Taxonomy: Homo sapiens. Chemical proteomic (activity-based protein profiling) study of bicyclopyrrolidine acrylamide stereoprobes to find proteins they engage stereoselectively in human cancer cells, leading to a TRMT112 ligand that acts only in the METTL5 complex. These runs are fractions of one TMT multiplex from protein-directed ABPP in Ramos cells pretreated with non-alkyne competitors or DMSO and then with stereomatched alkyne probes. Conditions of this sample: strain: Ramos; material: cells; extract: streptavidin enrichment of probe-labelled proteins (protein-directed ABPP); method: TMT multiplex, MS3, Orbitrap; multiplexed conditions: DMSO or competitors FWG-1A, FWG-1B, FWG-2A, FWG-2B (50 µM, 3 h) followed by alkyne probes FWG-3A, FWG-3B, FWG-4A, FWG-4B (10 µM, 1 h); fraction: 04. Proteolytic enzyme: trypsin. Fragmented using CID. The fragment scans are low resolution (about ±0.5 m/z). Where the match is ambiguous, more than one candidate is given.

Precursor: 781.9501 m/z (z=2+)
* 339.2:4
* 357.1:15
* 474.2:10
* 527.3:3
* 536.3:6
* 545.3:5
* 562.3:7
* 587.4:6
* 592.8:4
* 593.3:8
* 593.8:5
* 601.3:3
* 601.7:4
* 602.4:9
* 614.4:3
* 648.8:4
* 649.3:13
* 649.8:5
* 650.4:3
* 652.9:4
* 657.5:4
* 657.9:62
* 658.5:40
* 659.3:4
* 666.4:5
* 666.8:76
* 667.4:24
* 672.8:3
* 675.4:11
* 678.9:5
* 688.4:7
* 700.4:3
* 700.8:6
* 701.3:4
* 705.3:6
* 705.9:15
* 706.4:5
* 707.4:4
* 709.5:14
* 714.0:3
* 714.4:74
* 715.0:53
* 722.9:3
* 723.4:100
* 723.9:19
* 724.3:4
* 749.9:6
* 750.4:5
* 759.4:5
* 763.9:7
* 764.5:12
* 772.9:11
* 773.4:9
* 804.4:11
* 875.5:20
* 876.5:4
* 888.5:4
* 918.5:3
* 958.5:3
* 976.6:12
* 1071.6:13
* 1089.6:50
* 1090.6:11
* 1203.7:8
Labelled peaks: 474.2: y4; 587.4: y5; 688.4: y6; 759.4: y7; 888.5: y8; 562.3: b2; 675.4: b3; 804.4: b4; 875.5: b5; 976.6: b6; 1089.6: b7; 1203.7: b8; 602.4: b8 2+; 666.8: b9 2+; 723.4: b10 2+; 545.3: b2-NH3; 657.5: b3-H2O; 658.5: b3-NH3; 958.5: b6-H2O; 1071.6: b7-H2O; 772.9: precursor-H2O 2+; 659.3: b3-NH3 isotope; 876.5: b5 isotope; 1090.6: b7 isotope
Suggested sequence: EK[TMTpro]LEATINELV
Confidence: confident, 99%
Next best: none
Modified residues: a TMTpro tag on K2
Chemical formula: C63[13C]7H120N14[15N]2O23
Precursor error: -2.0 ppm
Intensity explained: 49%
Backbone bonds with an ion: 9 of 10
Protein: Thioredoxin (TXN, P10599)
Location: 95-105
Observed mass: 1561.886 Da
Residues the ladder does not order: E1-K2